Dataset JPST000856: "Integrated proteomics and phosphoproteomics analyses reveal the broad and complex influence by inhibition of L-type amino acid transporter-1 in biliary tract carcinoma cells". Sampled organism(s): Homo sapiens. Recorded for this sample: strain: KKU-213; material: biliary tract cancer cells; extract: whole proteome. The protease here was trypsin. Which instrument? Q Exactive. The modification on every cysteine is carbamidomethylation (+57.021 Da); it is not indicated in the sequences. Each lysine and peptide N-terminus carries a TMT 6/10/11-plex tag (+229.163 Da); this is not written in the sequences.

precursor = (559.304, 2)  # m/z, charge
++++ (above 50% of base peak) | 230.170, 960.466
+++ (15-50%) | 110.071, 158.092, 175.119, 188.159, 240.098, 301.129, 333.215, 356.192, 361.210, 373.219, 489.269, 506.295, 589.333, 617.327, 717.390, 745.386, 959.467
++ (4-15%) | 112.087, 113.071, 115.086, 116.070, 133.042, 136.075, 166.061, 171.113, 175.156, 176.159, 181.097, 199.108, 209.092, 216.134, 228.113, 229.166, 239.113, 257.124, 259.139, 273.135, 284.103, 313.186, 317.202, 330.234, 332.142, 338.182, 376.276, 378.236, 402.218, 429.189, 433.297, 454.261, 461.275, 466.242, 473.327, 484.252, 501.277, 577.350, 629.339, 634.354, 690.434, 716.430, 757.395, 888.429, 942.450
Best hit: MQQQPTR
Confidence: almost certain
Modifications: only the fixed ones; Theoretical neutral mass: 1116.5913 Da; Intensity explained: 47%; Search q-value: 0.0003; Organism: Homo sapiens; Observed mass: 1116.593 Da; Residues the ladder does not order: P5-T6
Annotated peaks:
whole tag 230.170
y1 175.119
b2 489.269
b3 617.327
b1 361.210
y3-NH3 356.192
b4 745.386
y3 373.219
a4 717.390
a1 333.215
y1-NH3 158.092
a3 589.333
y6 757.395
y2-NH3 259.139
a2 461.275
imm. R-NH3 112.087
y5 629.339
y4-NH3 484.252
y4 501.277